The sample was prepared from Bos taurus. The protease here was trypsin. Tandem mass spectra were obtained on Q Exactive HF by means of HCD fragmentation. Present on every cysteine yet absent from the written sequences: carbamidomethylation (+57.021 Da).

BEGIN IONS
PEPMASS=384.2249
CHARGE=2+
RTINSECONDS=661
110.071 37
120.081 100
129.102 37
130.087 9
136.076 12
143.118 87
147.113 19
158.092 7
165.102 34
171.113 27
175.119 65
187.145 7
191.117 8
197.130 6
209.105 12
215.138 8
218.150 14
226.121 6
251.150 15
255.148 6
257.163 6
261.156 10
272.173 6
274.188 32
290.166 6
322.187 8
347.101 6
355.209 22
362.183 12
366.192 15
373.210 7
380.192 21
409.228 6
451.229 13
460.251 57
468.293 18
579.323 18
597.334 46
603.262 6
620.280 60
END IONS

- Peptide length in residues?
  Residues: 7.

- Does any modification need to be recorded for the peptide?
  Nope.

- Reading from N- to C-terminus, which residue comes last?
  It is lysine (K).

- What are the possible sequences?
  GLELHAK
Confidence: 99%

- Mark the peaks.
  147.113 is y1; 218.150 is y2; 355.209 is y3; 468.293 is y4; 597.334 is y5; 171.113 is b2; 129.102 is y1-H2O; 130.087 is y1-NH3; 579.323 is y5-H2O; 290.166 is y5-H2O++; 143.118 is a2; 322.187 is internal LHA; 362.183 is internal ELH-H2O; 380.192 is internal ELH; 451.229 is internal ELHA; 110.071 is immonium H

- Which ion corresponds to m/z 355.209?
  m/z 355.209 = y3; the last 3 residues (HAK), charge 1+.

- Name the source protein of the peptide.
  Electron transfer flavoprotein-ubiquinone oxidoreductase, mitochondrial (ETFDH, Q2KIG0), residues 234 to 240.

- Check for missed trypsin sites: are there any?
  The peptide contains none.

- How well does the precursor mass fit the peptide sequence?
  The error is +2.0 ppm relative to the theoretical m/z of 384.2241.